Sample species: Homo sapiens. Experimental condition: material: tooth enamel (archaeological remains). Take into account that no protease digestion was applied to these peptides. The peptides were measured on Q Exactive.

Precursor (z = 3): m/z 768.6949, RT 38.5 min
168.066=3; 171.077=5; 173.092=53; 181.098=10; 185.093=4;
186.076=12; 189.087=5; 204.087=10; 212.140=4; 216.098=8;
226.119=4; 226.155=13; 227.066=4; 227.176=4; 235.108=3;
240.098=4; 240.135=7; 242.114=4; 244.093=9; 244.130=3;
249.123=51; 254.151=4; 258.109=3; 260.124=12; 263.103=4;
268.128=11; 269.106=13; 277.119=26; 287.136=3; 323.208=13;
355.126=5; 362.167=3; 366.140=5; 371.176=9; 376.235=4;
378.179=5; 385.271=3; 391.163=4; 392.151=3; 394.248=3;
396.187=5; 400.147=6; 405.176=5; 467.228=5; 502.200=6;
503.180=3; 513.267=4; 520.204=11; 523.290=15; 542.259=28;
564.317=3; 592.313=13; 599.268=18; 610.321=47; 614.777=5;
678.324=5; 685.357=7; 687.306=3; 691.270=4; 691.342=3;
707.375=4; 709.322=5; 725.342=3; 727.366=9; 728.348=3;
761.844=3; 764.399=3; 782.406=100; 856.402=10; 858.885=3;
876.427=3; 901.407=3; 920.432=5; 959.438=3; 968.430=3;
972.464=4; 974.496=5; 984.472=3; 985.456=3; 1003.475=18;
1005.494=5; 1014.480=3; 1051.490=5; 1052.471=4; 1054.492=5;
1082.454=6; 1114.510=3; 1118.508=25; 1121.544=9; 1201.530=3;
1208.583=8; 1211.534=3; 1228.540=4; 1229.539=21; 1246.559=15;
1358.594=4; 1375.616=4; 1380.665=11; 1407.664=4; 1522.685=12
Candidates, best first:
- FEQDFEKPKEEDPPKAESPG: 99%
Modified residues: none; Formula: C102H150N24O37; Calculated mass: 2303.0594 Da; Protein match: Enamelin (ENAM, Q9NRM1); Protein's organism: Homo sapiens; Neutral mass: 2303.063 Da; Order taken from the database: F1-E2, F5-K7, P8-E11, K15-E17, P19-G20
Annotated peaks:
ion	m/z
y(2)	173.092
y(3)-H2O	242.114
a(2)	249.123
y(3)	260.124
b(2)	277.119
internal PPK	323.208
internal QDF	391.163
internal PPKA	394.248
b(3)	405.176
b(4)-H2O	502.200
b(4)-NH3	503.180
internal PKAES	513.267
b(4)	520.204
internal PPKAE	523.290
internal PKEED	599.268
internal PPKAES	610.321
y(7)	685.357
b(12) 2+	761.844
y(8)-H2O	764.399
y(8)	782.406
b(14) 2+	858.885
y(18)-H2O 2+	1005.494
y(18) 2+	1014.480
y(13)	1380.665
b(11)	1407.664
b(12)	1522.685